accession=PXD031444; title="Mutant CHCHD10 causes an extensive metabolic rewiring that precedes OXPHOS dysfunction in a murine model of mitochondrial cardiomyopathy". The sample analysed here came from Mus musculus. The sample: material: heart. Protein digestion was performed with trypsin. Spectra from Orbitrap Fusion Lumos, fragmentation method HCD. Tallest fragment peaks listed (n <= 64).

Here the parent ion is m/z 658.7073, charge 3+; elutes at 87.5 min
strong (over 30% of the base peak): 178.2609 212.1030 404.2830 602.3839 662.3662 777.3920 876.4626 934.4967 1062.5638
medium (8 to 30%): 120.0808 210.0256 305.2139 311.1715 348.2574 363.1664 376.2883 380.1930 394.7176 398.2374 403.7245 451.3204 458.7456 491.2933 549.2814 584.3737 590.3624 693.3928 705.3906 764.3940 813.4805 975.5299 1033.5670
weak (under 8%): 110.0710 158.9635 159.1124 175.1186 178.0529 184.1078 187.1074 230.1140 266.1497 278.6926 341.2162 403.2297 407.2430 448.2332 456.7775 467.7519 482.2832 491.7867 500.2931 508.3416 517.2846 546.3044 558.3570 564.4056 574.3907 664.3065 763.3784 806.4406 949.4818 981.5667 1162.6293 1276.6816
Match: [+304.2071]-VPTPNVSVVDLTC[+57.0215]RL
Conf.: 99%
Mods: a TMTpro tag on the N-terminus and carbamidomethylation on C13; Precursor error: +3.1 ppm; Termini: one end was not made by the enzyme; Order not fixed by the main ion series: P2-T3, P4-N5, C13-L15
Fragment annotation:
internal VS-CO 159.1124
internal PN-CO 184.1078
internal VS 187.1074
internal PN 212.1030
tag ion 305.2139
internal PNV 311.1715
a1 376.2883
y6-H2O^2 380.1930
b1 404.2830
y3 448.2332
y4 549.2814
a3 574.3907
b3-H2O 584.3737
b3 602.3839
y5 662.3662
y6 777.3920
b5 813.4805
y7 876.4626
y8 975.5299
b7-H2O 981.5667
y9 1062.5638